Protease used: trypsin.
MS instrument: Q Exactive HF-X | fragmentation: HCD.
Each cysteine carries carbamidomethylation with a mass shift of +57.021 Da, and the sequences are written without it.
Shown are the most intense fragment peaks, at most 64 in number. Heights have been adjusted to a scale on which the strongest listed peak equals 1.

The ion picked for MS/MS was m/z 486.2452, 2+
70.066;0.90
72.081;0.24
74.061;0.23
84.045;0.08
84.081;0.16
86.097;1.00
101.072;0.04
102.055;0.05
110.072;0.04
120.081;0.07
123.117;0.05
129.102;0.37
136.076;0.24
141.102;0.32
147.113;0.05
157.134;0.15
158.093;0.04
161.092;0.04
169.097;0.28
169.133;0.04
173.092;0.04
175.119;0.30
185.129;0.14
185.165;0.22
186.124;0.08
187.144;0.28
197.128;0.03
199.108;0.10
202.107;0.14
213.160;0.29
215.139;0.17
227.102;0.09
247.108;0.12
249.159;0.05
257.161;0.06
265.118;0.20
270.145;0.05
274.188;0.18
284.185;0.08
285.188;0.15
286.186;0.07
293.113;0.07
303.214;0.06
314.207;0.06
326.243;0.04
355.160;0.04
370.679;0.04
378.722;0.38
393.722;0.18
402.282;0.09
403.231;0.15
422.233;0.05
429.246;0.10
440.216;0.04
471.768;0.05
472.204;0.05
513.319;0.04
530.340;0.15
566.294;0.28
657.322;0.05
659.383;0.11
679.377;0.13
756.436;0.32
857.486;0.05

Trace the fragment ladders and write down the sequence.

Since the precursor at m/z 486.2452 has charge 2+, its neutral mass is 970.476 Da.

y ions read from the C-terminal end; the starting point is water plus a proton (19.018):
y1 175.119: +156.101 = R
y2 274.188: +99.069 = V
y3 403.231: +129.043 = E
y4 566.294: +163.063 = Y
y5 679.377: +113.083 = L/I
The last y ion falls 292.11 short of MH+, which corresponds to possibly E + Y

These steps get as far as (292.11 Da)LYEVR, leaving the gaps open. L = Leu or Ile.

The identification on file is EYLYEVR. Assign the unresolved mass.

- EY: calculated 292.106, observed 292.11
Calculated mass 970.476 Da; observed 970.476 Da.

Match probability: 0.98
Fragment matches: immonium L/I 86.10, y(1)+ 175.12, y(4)+ 566.29, immonium V 72.08, immonium Y 136.08, a(2)+ 265.12, y(2)+ 274.19, y(3)+ 403.23, y(5)+ 679.38, immonium E-H2O 84.05, b(2)+ 293.11, y(2)-NH3+ 257.16, a(1)+ 102.06, internal YLY 440.22, y(1)-NH3+ 158.09